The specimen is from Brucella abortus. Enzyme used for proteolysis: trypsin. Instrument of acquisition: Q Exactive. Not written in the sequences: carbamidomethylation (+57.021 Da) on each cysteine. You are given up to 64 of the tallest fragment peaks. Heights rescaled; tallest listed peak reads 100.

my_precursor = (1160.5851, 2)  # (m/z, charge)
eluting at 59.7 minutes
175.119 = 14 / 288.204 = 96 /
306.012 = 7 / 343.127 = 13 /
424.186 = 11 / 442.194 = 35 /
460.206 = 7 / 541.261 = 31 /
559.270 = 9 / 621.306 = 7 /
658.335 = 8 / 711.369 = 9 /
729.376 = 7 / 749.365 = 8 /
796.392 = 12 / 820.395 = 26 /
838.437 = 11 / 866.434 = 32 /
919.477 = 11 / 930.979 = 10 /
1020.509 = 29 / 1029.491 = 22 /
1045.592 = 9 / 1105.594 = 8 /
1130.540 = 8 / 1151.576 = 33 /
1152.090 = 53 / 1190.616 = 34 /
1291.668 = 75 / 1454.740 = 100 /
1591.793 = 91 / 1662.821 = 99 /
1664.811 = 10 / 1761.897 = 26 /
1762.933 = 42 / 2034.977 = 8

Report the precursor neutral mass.
By the relation M = (m/z − 1.00728) × 2, M is 2319.156 Da.

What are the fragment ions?
y1 +R 175.119
y2 +L 288.204
y5 +MSD 621.306
y6 +Q 749.365
y7 +A 820.395
y8 +V 919.477
y9 +T 1020.509
y11 +GL 1190.616
y12 +T 1291.668
y13 +Y 1454.740
y14 +H 1591.793
y14^2+ 796.392
y15 +A 1662.821
y16 +V 1761.897
y17^2+ +V 930.979
b5 460.206
b6 +V 559.270
b7 +V 658.335
b8 +A 729.376
b9 +H 866.434
b10 +Y 1029.491
b11 +T 1130.540
b4-H2O 343.127
b5-H2O 442.194
b6-H2O 541.261
b8-H2O 711.369
a9 838.437
parent-H2O^2+ 1151.576
parent-NH3^2+ 1152.090

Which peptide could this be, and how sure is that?
ESGSVVVAHYTGLTVAQMSDLR (confidence 99%)